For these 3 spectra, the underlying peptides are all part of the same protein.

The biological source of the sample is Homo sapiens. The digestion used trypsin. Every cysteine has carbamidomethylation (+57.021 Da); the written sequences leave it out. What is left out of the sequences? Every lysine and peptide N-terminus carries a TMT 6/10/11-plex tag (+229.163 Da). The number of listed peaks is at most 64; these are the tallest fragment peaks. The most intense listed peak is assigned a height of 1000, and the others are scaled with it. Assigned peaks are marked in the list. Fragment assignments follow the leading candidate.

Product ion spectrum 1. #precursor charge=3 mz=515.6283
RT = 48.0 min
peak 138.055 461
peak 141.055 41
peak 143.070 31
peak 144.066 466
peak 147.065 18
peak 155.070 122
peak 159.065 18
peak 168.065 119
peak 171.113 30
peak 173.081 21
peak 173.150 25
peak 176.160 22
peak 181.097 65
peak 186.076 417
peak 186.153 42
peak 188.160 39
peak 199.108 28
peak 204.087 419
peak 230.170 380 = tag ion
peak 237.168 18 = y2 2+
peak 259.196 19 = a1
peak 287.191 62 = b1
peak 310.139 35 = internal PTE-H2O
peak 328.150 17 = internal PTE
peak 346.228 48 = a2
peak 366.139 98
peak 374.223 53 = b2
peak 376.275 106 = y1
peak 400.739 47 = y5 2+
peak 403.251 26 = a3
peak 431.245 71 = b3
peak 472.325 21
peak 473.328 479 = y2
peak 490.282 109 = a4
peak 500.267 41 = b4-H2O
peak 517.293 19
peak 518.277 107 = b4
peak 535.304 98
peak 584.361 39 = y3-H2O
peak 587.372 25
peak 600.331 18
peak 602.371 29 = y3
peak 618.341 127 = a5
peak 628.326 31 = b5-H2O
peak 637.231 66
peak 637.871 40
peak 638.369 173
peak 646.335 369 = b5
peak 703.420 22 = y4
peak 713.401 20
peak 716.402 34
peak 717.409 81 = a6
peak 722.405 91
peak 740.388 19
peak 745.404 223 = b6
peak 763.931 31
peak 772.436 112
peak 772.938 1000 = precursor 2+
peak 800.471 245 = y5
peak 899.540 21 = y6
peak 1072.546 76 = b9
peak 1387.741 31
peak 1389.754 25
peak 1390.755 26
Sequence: GSGSQVPTEPK
Conf.: near certain, 99%

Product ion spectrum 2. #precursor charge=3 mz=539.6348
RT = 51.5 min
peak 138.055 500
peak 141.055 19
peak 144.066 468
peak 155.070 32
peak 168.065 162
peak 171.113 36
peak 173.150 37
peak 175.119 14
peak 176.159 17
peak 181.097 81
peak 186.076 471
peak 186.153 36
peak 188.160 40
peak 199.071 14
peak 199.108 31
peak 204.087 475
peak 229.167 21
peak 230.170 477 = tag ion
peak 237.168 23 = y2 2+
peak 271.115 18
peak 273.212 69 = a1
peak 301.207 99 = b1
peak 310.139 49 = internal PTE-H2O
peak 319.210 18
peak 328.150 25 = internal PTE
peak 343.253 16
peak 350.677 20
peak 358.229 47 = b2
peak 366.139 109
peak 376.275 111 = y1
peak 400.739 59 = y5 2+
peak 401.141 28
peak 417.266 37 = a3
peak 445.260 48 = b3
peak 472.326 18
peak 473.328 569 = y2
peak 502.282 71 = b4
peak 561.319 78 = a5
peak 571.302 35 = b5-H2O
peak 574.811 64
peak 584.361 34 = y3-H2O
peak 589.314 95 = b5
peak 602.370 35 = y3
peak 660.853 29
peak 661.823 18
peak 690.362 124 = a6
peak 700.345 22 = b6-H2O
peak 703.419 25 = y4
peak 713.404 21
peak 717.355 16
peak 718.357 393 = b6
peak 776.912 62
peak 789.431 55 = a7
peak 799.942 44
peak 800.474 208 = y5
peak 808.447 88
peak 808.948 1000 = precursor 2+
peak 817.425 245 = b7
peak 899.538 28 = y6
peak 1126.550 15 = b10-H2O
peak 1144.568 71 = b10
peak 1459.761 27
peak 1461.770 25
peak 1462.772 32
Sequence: AGSGSQ(deam)VPTEPK
Conf.: near certain, 99%

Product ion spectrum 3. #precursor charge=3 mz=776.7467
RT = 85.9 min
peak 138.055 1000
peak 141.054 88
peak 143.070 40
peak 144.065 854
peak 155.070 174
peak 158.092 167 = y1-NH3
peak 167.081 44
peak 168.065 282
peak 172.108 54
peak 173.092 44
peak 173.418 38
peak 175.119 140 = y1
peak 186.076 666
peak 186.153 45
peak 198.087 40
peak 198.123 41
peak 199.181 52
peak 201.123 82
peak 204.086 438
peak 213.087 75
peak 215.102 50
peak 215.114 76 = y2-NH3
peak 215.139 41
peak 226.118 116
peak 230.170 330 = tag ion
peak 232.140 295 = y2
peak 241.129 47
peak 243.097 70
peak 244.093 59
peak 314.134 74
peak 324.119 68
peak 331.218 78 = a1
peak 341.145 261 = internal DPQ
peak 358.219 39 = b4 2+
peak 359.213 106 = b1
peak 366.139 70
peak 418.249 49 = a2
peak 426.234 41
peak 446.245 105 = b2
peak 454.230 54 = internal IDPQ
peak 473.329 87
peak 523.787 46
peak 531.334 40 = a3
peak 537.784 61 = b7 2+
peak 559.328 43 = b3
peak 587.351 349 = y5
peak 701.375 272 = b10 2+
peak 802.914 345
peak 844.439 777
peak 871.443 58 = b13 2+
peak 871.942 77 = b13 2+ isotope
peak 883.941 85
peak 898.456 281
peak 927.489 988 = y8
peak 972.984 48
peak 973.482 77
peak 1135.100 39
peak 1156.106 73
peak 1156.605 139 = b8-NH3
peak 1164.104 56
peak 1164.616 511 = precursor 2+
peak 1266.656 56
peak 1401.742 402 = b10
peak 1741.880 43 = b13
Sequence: ESIRETEVIDPQDLLEGR
Conf.: near certain, 99%

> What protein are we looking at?
Syndecan-4 (SDC4, P31431).

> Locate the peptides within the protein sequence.
ESIRETEVIDPQDLLEGR (19-36), AGSGSQVPTEPK (93-104), GSGSQVPTEPK (94-104).

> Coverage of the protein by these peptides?
Sequence coverage is 15% (30 of 198 residues).